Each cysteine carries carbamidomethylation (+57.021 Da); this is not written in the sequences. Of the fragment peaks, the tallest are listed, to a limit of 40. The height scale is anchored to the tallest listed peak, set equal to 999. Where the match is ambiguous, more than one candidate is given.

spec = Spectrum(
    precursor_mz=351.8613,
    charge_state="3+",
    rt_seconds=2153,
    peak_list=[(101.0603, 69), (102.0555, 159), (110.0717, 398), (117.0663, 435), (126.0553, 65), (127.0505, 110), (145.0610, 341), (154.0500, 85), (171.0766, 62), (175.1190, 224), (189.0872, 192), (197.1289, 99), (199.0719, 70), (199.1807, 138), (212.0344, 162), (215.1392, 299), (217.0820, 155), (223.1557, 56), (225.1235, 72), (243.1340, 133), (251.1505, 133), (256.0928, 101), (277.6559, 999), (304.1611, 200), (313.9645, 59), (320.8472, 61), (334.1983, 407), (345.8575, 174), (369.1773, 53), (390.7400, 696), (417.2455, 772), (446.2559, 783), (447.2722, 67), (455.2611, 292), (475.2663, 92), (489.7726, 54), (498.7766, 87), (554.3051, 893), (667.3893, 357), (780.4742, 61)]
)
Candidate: GSELLHLER
Est. probability: 0.99
Modifications: none
Bond coverage: 8 of 8
Protein match: Diacylglycerol kinase delta (DGKD, Q16760)
Residues: 1173-1181
Residues whose order the peaks leave open: none
Ion assignments: 102.0555 immonium E, 110.0717 immonium H, 117.0663 a2, 127.0505 b2-H2O, 145.0610 b2, 175.1190 y1, 189.0872 internal SE-CO, 199.0719 internal SE-H2O, 215.1392 internal EL-CO, 217.0820 internal SE, 223.1557 internal LH-CO, 225.1235 internal EL-H2O, 243.1340 internal EL, 251.1505 internal LH, 256.0928 b3-H2O, 277.6559 y4++, 304.1611 y2, 334.1983 y5++, 345.8575 precursor-H2O+++, 369.1773 b4-H2O, 390.7400 y6++, 417.2455 y3, 446.2559 y7-H2O++, 455.2611 y7++, 489.7726 y8-H2O++, 498.7766 y8++, 554.3051 y4, 667.3893 y5, 780.4742 y6

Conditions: Sample source (organism): Homo sapiens. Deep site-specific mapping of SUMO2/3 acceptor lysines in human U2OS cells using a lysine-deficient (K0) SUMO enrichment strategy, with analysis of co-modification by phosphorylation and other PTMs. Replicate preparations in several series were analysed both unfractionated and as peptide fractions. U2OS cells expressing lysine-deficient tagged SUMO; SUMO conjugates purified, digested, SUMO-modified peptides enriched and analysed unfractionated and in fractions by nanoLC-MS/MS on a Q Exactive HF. Sample details: strain: U2OS; material: cells; method: Q Exactive HF; fraction: F1. Digestion protease: trypsin. Precursor fragmentation: HCD.